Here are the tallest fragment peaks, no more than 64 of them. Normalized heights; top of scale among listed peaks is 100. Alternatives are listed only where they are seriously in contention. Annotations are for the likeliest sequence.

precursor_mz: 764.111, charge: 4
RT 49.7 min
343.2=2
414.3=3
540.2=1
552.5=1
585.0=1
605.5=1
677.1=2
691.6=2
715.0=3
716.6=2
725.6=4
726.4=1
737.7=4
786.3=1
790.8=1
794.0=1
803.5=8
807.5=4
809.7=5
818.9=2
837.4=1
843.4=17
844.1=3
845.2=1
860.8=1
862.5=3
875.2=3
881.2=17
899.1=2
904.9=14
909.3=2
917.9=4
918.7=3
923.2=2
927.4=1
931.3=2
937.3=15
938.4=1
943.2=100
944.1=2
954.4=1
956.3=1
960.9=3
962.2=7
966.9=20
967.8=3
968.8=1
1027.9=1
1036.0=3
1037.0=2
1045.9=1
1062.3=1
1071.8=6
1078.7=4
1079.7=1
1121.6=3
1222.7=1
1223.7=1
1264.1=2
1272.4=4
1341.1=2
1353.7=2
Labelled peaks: 807.5 y7, 1078.7 y10, 737.7 y14(2+), 917.9 y17(2+), 1036.0 y19(2+), 1071.8 y20(2+), 715.0 y20(3+), 809.7 y23(3+), 843.4 y24(3+), 881.2 y25(3+), 904.9 y26(3+), 943.2 y27(3+), 966.9 y28(3+), 414.3 b4, 937.3 y27-H2O(3+) or y27-NH3(3+), 1079.7 y10+i
Candidates:
  (cam)-VADALTNAVAHVDDMPNALSALSDLHAHK [0.60]
  VAD(cam)ALTNAVAHVDDMPNALSALSDLHAHK [0.10]
  something else [0.30]
Positional isomers that this scan does not fully resolve.
Neutral mass: 3052.415 Da

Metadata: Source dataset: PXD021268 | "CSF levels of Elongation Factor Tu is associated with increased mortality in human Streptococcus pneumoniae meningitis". The biological source of the sample is Homo sapiens. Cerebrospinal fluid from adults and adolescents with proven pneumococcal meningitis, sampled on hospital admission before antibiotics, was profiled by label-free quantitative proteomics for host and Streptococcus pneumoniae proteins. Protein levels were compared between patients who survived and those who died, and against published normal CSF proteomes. Experimental condition: material: cerebrospinal fluid; clinical group: pneumococcal meningitis; time: hospital admission, before antibiotics. Enzyme used for proteolysis: trypsin. Which instrument and fragmentation? LTQ Orbitrap and CID. Expect fragment mass errors of up to 0.5 m/z.